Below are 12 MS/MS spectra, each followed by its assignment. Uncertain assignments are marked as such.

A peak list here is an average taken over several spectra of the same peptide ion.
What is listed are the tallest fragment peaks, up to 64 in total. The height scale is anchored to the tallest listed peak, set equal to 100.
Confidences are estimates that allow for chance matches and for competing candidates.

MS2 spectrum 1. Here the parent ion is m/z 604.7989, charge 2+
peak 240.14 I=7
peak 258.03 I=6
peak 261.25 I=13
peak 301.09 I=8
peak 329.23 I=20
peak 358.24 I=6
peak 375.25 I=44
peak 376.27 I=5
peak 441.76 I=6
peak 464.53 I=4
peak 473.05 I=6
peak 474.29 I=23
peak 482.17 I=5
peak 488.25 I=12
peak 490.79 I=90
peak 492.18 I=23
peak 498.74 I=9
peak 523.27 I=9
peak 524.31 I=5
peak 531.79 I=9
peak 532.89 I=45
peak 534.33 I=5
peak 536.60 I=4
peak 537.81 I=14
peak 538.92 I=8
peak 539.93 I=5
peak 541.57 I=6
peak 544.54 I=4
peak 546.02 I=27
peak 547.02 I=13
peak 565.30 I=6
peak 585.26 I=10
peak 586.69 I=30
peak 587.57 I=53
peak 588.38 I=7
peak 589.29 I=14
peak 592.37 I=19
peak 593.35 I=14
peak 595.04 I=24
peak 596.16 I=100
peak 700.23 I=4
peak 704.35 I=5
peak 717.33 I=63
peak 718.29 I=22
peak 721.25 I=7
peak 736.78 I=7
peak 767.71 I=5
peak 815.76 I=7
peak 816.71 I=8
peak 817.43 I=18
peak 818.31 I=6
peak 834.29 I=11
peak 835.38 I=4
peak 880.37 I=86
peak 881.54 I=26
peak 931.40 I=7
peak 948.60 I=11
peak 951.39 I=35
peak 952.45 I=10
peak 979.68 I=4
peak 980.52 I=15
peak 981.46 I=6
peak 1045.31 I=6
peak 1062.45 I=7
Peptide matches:
* GSLAYDNINNK, probability 0.99
Intensity explained: 59% | Cleavages seen: 8 of 10
Peak labels: 261.25 y2 | 375.25 y3 | 488.25 y4 | 717.33 y6 | 880.37 y7 | 951.39 y8 | 532.89 y9++ | 258.03 b3 | 329.23 b4 | 492.18 b5 | 721.25 b7 | 834.29 b8 | 1062.45 b10 | 358.24 y3-NH3 | 585.26 y5-NH3 | 700.23 y6-NH3 | 240.14 b3-H2O | 474.29 b5-H2O | 589.29 b6-H2O | 704.35 b7-NH3 | 817.43 b8-NH3 | 931.40 b9-NH3 | 301.09 a4 | 596.16 precursor-H2O++ | 376.27 y3 isotope | 718.29 y6 isotope | 818.31 b8-NH3 isotope | 835.38 b8 isotope | 881.54 y7 isotope | 952.45 y8 isotope

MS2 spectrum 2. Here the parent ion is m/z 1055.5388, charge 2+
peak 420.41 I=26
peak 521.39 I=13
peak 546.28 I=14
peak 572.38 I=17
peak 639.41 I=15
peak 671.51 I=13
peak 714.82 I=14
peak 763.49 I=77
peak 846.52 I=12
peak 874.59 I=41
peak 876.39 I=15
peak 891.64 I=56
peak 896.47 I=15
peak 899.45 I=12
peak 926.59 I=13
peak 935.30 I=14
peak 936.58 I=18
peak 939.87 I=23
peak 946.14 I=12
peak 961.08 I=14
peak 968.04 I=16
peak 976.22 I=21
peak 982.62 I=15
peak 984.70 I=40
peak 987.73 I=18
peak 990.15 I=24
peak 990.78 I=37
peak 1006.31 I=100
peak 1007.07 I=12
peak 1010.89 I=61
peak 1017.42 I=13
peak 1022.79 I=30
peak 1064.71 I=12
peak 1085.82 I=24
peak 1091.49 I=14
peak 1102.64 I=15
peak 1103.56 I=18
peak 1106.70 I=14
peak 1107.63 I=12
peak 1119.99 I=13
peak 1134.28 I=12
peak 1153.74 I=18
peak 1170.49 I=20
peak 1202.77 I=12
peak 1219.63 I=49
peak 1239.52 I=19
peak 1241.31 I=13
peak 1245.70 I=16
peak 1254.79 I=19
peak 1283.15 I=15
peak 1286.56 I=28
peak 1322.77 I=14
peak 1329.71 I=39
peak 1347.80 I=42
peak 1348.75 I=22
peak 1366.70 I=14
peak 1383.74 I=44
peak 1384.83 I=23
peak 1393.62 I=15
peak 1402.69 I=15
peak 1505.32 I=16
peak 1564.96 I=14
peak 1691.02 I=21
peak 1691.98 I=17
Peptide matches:
* DSIINAIETYVQPFVSDAK, probability 0.90
Intensity explained: 41% | Cleavages seen: 7 of 18
Peak labels: 420.41 y4 | 763.49 y7 | 891.64 y8 | 990.78 y9 | 1153.74 y10 | 1254.79 y11 | 1383.74 y12 | 1219.63 b11 | 1347.80 b12 | 1691.02 b15 | 874.59 y8-NH3 | 1366.70 y12-NH3 | 1102.64 b10-H2O | 1103.56 b10-NH3 | 1202.77 b11-NH3 | 1329.71 b12-H2O | 1348.75 b12 isotope | 1384.83 y12 isotope | 1691.98 b15 isotope

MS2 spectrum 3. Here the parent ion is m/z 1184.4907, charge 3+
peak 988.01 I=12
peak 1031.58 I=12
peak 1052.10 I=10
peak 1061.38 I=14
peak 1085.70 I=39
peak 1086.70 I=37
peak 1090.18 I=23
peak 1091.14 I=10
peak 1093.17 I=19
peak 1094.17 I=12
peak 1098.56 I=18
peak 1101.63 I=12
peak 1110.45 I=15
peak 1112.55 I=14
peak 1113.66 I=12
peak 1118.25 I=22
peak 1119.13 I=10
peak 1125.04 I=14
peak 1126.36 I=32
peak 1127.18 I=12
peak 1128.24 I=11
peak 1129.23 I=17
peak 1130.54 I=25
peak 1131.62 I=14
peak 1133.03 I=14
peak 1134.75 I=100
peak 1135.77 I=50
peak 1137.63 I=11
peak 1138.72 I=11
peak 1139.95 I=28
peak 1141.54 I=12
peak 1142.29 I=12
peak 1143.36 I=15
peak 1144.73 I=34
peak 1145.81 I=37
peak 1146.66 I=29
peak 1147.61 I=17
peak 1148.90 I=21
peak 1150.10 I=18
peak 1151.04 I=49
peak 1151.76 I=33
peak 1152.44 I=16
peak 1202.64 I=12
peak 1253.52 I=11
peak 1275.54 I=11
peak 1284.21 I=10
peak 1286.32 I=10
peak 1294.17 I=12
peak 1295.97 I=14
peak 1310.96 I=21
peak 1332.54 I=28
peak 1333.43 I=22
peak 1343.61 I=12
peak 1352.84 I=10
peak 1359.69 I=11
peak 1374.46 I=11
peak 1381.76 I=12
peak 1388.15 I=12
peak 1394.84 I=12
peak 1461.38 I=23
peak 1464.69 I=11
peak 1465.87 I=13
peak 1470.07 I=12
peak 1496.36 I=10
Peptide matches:
* MSDSIC[Carbamidomethyl]GT[Phospho]PTKDGFGELDVEGENNSNEINDAR, probability 0.30
* MSDS[Phospho]IC[Carbamidomethyl]GTPTKDGFGELDVEGENNSNEINDAR, probability 0.30
* MS[Phospho]DSIC[Carbamidomethyl]GTPTKDGFGELDVEGENNSNEINDAR, probability 0.25
The peaks do not settle the modification site.
Peak labels for the first candidate: 1110.45 b20++ | 1090.18 y20++ or b21-H3PO4++ | 1275.54 y11 or b12-H3PO4 | 1332.54 y12 or b13-H3PO4 | 1151.76 precursor-H3PO4+++

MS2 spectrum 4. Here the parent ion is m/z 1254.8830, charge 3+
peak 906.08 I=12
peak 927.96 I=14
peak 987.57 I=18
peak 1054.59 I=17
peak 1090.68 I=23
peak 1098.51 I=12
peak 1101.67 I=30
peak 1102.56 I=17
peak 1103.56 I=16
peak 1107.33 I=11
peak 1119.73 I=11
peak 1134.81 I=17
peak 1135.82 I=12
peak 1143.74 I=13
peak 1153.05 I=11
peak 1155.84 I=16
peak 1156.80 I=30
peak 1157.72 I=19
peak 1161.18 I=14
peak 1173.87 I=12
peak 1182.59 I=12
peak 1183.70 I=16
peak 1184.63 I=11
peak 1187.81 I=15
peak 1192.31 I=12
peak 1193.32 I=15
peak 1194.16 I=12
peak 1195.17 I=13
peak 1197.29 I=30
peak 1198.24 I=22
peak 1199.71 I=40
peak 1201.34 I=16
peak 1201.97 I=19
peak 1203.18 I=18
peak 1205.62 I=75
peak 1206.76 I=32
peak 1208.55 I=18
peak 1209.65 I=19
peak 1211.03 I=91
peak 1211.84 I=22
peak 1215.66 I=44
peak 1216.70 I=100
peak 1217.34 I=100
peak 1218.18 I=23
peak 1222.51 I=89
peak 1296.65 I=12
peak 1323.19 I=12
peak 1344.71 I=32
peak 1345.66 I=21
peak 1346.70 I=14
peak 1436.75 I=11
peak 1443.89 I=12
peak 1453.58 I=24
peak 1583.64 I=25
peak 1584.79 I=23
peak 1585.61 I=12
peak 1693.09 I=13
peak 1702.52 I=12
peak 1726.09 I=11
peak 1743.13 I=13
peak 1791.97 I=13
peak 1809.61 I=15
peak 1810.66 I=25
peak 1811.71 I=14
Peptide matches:
* MNNNSDHLQQNGVMNLNS[Phospho]NNVENNNNNNSVVVK, probability 0.90
Intensity explained: 36% | Cleavages seen: 11 of 32
Peak labels: 987.57 y9 | 1101.67 y10 | 1215.66 y11 | 1344.71 y12 | 1443.89 y13 | 1090.68 y19++ | 1205.62 y21++ | 1702.52 y30++ | 1182.59 b10 | 1296.65 b11 | 1583.64 b14 | 1810.66 b16 | 906.08 b16++ | 1436.75 b25-H2O++ | 1453.58 b26-H3PO4++ | 1054.59 b9 or b19-H3PO4++ | 1222.51 precursor-H3PO4+++ | 1102.56 y10 isotope | 1345.66 y12 isotope | 1584.79 b14 isotope | 1811.71 b16 isotope

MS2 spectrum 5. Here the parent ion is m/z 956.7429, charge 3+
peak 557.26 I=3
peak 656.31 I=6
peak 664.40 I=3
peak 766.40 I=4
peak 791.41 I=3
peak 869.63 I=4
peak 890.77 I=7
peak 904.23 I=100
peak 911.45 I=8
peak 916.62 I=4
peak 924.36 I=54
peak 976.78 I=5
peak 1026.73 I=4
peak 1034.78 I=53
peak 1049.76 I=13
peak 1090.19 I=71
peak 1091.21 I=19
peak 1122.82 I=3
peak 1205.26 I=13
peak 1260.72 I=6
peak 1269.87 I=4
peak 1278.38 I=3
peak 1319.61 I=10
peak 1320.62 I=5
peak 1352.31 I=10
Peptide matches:
* TNDENVQYPSGNTEPIHGIMNS[Phospho]NEK, probability 0.55
* TNDENVQYPS[Phospho]GNTEPIHGIMNSNEK, probability 0.25
* TNDENVQYPSGNT[Phospho]EPIHGIMNSNEK, probability 0.05
The peaks do not settle the modification site.
Peak labels for the first candidate: 1034.78 y18++ | 1205.26 y21++ | 1269.87 y22++ | 1049.76 y19-H3PO4++ | 1260.72 y22-H2O++ | 1278.38 y23-H3PO4++ | 656.31 b6-NH3 | 904.23 y16++ or y17-H3PO4++ | 1319.61 y11 or b12 | 924.36 precursor-H3PO4+++

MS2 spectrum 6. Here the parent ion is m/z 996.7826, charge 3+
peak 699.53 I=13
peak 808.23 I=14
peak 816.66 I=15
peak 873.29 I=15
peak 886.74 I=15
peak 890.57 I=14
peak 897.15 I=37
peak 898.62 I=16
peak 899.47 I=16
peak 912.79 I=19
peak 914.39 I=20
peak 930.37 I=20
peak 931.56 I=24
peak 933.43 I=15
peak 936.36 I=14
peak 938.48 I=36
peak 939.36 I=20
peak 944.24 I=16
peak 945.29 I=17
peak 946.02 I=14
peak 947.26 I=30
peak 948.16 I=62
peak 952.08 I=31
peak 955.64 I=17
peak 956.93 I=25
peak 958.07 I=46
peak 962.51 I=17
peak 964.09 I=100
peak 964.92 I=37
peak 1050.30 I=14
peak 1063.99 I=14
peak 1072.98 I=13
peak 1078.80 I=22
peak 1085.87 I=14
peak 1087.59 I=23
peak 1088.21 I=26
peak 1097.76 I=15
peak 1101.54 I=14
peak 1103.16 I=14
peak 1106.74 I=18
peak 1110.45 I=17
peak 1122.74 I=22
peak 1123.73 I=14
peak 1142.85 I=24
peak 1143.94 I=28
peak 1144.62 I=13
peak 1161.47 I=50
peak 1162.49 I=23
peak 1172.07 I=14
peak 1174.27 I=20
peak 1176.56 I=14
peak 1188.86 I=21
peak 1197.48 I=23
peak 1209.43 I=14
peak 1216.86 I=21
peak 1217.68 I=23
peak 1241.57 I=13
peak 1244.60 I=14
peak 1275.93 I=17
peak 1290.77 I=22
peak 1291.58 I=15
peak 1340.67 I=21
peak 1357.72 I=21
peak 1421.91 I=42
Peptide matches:
* VS[Phospho]SNSFLSNDLINNLEYTNNIDMYK, probability 0.35
* VSS[Phospho]NSFLSNDLINNLEYTNNIDMYK, probability 0.30
* VSSNS[Phospho]FLSNDLINNLEYTNNIDMYK, probability 0.20
The peaks do not settle the modification site.
Peak labels for the first candidate: 897.15 y7 | 1161.47 y9 | 1290.77 y10 | 816.66 y13++ | 873.29 y14++ | 1087.59 y18++ | 1244.60 b11 | 1357.72 b12 | 914.39 b16++ | 1421.91 b24++ | 947.26 b17-H3PO4++ | 964.09 precursor-H3PO4+++ | 1162.49 y9 isotope | 1291.58 y10 isotope

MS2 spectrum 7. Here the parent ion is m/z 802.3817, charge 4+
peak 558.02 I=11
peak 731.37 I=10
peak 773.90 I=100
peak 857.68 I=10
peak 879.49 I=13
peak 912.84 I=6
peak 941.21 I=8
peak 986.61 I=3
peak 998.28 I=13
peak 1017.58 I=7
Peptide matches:
* TGSVEAHHVVHIKDNGS[Phospho]EDKSHENMLKK, probability 0.25
* TGS[Phospho]VEAHHVVHIKDNGSEDKSHENMLKK, probability 0.15
* TGSVEAHHVVHIKDNGSEDKS[Phospho]HENMLKK, probability 0.10
* T[Phospho]GSVEAHHVVHIKDNGSEDKSHENMLKK, probability 0.05
The peaks do not settle the modification site.
Peak labels for the first candidate: 986.61 y8 | 558.02 y9++ | 1017.58 b10 | 857.68 y15-H3PO4++ | 879.49 y23-H3PO4+++ | 998.28 b19-H3PO4++

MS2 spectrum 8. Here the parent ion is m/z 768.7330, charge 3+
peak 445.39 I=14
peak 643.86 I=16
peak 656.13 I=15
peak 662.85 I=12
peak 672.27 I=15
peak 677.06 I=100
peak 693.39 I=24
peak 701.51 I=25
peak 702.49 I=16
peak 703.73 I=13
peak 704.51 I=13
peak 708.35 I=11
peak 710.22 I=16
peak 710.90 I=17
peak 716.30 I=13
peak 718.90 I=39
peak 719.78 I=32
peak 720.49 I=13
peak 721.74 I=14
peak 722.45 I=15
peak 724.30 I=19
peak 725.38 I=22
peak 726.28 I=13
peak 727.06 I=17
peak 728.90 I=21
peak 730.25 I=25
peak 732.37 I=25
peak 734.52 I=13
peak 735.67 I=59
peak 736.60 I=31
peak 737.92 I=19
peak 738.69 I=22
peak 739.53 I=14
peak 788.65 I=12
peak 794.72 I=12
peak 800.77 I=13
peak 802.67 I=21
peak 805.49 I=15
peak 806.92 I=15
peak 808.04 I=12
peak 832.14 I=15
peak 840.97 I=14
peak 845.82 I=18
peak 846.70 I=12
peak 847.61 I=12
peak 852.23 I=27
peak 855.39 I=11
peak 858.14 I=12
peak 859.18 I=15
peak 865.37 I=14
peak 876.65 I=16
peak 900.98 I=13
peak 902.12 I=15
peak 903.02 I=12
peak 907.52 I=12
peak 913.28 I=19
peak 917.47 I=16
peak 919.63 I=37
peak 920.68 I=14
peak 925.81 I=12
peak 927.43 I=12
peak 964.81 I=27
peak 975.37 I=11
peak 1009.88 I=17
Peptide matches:
* FNDPHLKPC[Carbamidomethyl]YLFAVVAGDLK, probability 0.90
Intensity explained: 17% | Cleavages seen: 5 of 19
Peak labels: 701.51 y7 | 919.63 y9 | 727.06 y13++ | 964.81 y17++ | 724.30 b6 | 693.39 b11++ | 802.67 b13++ | 852.23 b14++ or b7 | 920.68 y9 isotope

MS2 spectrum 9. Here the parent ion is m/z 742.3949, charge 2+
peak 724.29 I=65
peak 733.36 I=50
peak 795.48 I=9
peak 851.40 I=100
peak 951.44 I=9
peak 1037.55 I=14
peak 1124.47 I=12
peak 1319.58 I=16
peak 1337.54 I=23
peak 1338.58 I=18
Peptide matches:
* VFLSSVGSQM[Oxidation]TAIK, probability 0.90
Intensity explained: 74% | Cleavages seen: 4 of 13
Peak labels: 851.40 y8 | 1037.55 y10 | 1124.47 y11 | 1337.54 b13 | 1319.58 b13-H2O | 733.36 precursor-H2O++ | 1338.58 b13 isotope

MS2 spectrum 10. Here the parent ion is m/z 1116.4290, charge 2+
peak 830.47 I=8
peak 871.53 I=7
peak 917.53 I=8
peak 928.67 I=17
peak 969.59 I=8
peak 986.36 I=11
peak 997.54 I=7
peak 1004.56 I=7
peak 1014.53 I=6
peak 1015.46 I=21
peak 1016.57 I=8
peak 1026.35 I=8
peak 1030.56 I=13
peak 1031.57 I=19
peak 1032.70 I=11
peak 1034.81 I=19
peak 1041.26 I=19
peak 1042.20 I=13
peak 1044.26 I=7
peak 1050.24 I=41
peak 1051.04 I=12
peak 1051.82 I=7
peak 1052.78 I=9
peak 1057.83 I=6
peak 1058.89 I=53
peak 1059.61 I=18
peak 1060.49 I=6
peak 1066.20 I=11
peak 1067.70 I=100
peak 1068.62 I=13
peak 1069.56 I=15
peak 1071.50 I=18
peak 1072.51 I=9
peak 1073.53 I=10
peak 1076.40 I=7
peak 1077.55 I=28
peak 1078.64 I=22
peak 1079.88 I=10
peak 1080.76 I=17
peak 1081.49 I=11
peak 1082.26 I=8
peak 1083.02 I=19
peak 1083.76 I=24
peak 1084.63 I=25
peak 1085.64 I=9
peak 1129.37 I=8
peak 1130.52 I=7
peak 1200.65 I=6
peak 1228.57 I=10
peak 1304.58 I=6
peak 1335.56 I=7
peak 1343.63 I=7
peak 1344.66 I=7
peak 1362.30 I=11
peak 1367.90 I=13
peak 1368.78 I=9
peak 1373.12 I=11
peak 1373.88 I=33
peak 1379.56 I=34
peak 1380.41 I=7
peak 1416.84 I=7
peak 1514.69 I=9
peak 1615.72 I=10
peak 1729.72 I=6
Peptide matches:
* MENQNTGNDVNSGNS[Phospho]ENAEK, probability 0.98
Intensity explained: 28% | Cleavages seen: 7 of 19
Peak labels: 1015.46 y9 | 1129.37 y10 | 1228.57 y11 | 1514.69 y14 | 1615.72 y15 | 1729.72 y16 | 1004.56 b9 | 1304.58 b12 | 830.47 y8-H3PO4 | 917.53 y9-H3PO4 | 997.54 y9-H2O | 1031.57 y10-H3PO4 | 1416.84 y14-H3PO4 | 1200.65 b11-NH3 | 986.36 b9-H2O or y18++ | 1067.70 precursor-H3PO4++ | 1016.57 y9 isotope | 1032.70 y10-H3PO4 isotope

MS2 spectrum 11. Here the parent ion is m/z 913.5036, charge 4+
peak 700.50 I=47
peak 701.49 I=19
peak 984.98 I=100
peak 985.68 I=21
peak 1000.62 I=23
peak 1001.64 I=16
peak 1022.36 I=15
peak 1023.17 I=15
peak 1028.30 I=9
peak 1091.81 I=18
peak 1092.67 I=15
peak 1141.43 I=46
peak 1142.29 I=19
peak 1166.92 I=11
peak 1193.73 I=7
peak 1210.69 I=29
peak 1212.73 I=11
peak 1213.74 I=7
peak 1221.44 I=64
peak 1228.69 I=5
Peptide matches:
* VSESQELIDLVKEKDILLEVC[Carbamidomethyl]PISNVLLNNVK, probability 0.90
Intensity explained: 70% | Cleavages seen: 5 of 31
Peak labels: 700.50 y6 | 1000.62 y9 | 1210.69 y11 | 1141.43 b20++ | 1221.44 b21++ | 984.98 b26+++ | 1022.36 b27+++ | 1193.73 y11-NH3 | 701.49 y6 isotope

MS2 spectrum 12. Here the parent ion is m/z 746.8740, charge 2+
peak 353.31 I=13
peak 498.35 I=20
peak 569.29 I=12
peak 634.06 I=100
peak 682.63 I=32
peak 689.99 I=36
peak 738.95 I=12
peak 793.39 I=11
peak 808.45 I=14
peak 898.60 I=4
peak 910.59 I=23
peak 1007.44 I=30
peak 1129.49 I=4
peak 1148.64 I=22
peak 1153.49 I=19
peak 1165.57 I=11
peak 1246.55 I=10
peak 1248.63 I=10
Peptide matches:
* KLEDTLS[Phospho]QHITK, probability 0.70
* KLEDTLSQHIT[Phospho]K, probability 0.20
* KLEDT[Phospho]LSQHITK, probability 0.05
The peaks do not settle the modification site.
Peak labels for the first candidate: 498.35 y4 | 793.39 y6 | 1007.44 y8 | 808.45 y7-H3PO4 | 1153.49 y10-H3PO4 | 634.06 y11-H3PO4++ | 353.31 b3-H2O | 569.29 b5-H2O | 1248.63 b11-H3PO4 | 682.63 y11++ or b6-H2O

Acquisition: Species sampled: Plasmodium falciparum. Fragmented by CID. Fragment m/z values are accurate only to about 0.5.